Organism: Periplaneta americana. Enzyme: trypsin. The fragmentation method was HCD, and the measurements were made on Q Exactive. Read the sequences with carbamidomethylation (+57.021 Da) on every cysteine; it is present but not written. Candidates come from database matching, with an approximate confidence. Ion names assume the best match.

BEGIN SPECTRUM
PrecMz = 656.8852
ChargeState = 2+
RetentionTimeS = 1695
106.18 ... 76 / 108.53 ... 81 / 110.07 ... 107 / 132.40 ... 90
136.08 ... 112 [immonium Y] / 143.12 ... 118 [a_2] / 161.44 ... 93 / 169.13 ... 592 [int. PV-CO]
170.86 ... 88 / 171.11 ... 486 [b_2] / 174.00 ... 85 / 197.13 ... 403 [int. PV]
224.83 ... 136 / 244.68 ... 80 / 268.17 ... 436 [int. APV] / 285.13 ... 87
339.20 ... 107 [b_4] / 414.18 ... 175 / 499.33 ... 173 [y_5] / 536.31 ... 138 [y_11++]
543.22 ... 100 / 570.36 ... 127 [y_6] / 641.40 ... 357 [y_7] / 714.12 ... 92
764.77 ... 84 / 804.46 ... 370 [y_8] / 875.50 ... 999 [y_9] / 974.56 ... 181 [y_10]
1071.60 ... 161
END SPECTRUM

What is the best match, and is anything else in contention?
VAAPVAYAAPAIAK [99%]